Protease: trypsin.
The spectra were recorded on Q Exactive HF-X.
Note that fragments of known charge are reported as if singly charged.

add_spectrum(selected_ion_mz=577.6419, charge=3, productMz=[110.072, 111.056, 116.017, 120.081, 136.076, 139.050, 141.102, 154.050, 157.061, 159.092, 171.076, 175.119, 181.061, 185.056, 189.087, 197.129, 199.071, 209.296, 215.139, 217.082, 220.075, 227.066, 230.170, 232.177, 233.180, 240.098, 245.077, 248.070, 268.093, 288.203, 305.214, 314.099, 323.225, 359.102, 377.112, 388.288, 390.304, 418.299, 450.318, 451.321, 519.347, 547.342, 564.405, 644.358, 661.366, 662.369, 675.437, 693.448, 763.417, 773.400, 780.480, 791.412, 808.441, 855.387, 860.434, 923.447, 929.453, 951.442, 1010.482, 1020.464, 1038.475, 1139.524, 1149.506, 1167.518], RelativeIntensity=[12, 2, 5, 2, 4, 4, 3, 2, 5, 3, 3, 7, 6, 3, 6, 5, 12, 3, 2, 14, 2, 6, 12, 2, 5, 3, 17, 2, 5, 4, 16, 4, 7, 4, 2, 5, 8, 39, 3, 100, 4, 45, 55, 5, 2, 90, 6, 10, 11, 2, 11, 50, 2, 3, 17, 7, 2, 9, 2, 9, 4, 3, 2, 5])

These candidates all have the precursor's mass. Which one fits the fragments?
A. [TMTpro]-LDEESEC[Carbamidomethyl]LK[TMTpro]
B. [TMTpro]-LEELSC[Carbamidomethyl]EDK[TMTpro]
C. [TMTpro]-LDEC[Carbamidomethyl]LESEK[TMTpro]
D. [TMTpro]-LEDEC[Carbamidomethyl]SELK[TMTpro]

The answer is D, [TMTpro]-LEDEC[Carbamidomethyl]SELK[TMTpro]. b and y ions that find a matching peak: 6 for A, 3 for B, 3 for C and 11 for D.

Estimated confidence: very high, 99%
Assigned peaks:
  189.087 internal SE-CO
  199.071 internal SE-H2O
  217.082 internal SE
  220.075 internal C[Carbamidomethyl]S-CO
  227.066 internal ED-H2O
  245.077 internal ED
  248.070 internal C[Carbamidomethyl]S
  305.214 tag ion
  359.102 internal EC[Carbamidomethyl]S-H2O
  377.112 internal EC[Carbamidomethyl]S
  390.304 a1
  418.299 b1
  451.321 y1
  519.347 a2
  547.342 b2
  564.405 y2
  644.358 b3-H2O
  662.369 b3
  675.437 y3-H2O
  693.448 y3
  763.417 a4
  773.400 b4-H2O
  780.480 y4
  791.412 b4
  923.447 a5
  951.442 b5
  1010.482 a6
  1020.464 b6-H2O
  1038.475 b6
  1139.524 a7
  1149.506 b7-H2O
  1167.518 b7